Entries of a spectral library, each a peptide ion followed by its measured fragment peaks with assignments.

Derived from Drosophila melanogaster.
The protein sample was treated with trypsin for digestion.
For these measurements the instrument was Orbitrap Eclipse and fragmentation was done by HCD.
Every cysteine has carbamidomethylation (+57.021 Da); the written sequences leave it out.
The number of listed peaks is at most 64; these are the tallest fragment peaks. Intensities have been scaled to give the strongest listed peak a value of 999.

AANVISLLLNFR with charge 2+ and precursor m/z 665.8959
120.081: 18 <imm(F)>
129.102: 12
143.081: 79 <b_2+>
169.097: 19
175.119: 51 <y_1+>
185.165: 10
186.087: 41 <int(AN)>
186.123: 132 <int(NV-CO)>
197.128: 13
201.123: 13 <int(IS)>
212.103: 13
214.118: 80 <int(NV)>
229.129: 15 <a_3+>
240.134: 12
251.121: 11
257.124: 496 <b_3+>
285.156: 46 <int(ANV)>
296.197: 12 <int(ISL-H2O)>
305.161: 20 <y_2-NH3+>
311.172: 65
313.151: 17
314.207: 21 <int(ISL)>
322.187: 45 <y_2+>
325.187: 20
327.203: 27 <int(NVI)>
328.198: 267 <a_4+>
353.219: 21
356.193: 275 <b_4+>
370.209: 19
381.213: 17
398.240: 20 <int(ANVI)>
419.204: 30 <y_3-NH3+>
424.255: 88
425.215: 10
427.292: 16 <int(ISLL)>
436.230: 112 <y_3+>
439.230: 16
441.282: 28 <a_5+>
443.225: 11
452.250: 23 <b_5-NH3+>
469.277: 39 <b_5+>
532.288: 18 <y_4-NH3+>
538.299: 43 <b_6-H2O+>
539.290: 12
549.315: 192 <y_4+>
556.309: 17 <b_6+>
606.361: 11
651.382: 20 <b_7-H2O+>
652.372: 13 <b_7-NH3+>
662.398: 240 <y_5+>
669.393: 18 <b_7+>
775.482: 182 <y_6+>
782.477: 11 <b_8+>
844.503: 16 <y_7-H2O+>
845.491: 25 <y_7-NH3+>
862.514: 999 <y_7+>
920.497: 12
957.586: 22 <y_8-H2O+>
975.598: 869 <y_8+>
985.581: 15
1074.666: 112 <y_9+>
1188.709: 38 <y_10+>
1270.718: 11
Probability correct: 99%

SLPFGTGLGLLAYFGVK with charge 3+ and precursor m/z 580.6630
143.118: 41
147.112: 73 <y_1+>
148.112: 135
149.045: 155
150.044: 49
157.133: 42
167.055: 145
173.128: 534 <a_2+>
177.112: 98
185.128: 47
199.180: 45
201.123: 146 <b_2+>
217.133: 93
227.164: 55
227.175: 48
227.200: 534
235.107: 47
239.094: 50
241.092: 41
241.179: 999
245.128: 67
246.180: 43 <y_2+>
298.212: 49 <int(LLA)>
300.063: 44
303.203: 132 <y_3+>
321.176: 90
356.072: 53
357.068: 110
358.068: 120
359.029: 64
375.201: 50
403.197: 41 <int(PFGT)>
406.221: 52
419.994: 78
439.195: 64 <int(AYFG)>
442.210: 56
450.271: 201 <y_4+>
475.003: 133
476.003: 321
508.096: 49
545.310: 68
563.311: 79
564.298: 44
568.288: 50
573.302: 72 <int(PFGTGL)>
594.301: 91
598.400: 50
612.315: 260
613.332: 337 <y_5+>
630.324: 104
684.371: 725 <y_6+>
715.414: 72
725.399: 193
743.409: 136
770.430: 44 <y_15++>
796.466: 84
797.456: 512 <y_7+>
812.430: 43 <b_9-H2O+>
830.443: 61 <b_9+>
910.536: 60 <y_8+>
917.493: 310
967.563: 172 <y_9+>
1028.530: 67
1295.734: 95 <y_13+>
Probability correct: 99%

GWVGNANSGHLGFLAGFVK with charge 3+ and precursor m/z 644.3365
159.092: 88 <imm(W)>
172.072: 46 <int(GN)>
173.128: 34
175.119: 38
183.113: 34
185.165: 40
187.086: 261
199.087: 42
199.180: 37
200.139: 46
201.123: 58
216.113: 558 <a_2+>
226.119: 51
228.133: 92
229.143: 56
243.109: 36 <int(GNA)>
244.108: 999 <b_2+>
246.181: 118 <y_2+>
271.140: 41 <int(VGN)>
310.158: 42
318.181: 34 <int(LGF)>
323.222: 48
324.226: 112
327.203: 52
342.177: 35 <int(VGNA)>
343.176: 36 <b_3+>
367.249: 34
393.250: 38 <y_3+>
450.271: 113 <y_4+>
521.308: 100 <y_5+>
544.816: 37 <y_10++>
584.254: 74
616.842: 35 <y_12++>
617.344: 40 <y_12++ 13C>
634.391: 66 <y_6+>
638.264: 50
673.864: 99 <y_13++>
709.381: 98 <y_14++>
737.333: 49
751.347: 60
766.403: 72 <y_15++>
766.905: 89 <y_15++ 13C>
781.459: 43 <y_7+>
785.912: 32 <y_16-H2O++>
786.403: 124 <y_16-NH3++>
794.914: 486 <y_16++>
834.468: 36
835.448: 33 <y_17-H2O++>
835.938: 86 <y_17-NH3++>
838.481: 307 <y_8+>
844.448: 263 <y_17++>
850.415: 32
891.478: 33
951.564: 172 <y_9+>
1068.520: 42
1088.621: 91 <y_10+>
1139.561: 47
1145.642: 104 <y_11+>
1196.579: 52
1232.677: 100 <y_12+>
1295.648: 34
1343.650: 62
1346.719: 71 <y_13+>
1442.714: 61
Probability correct: 99%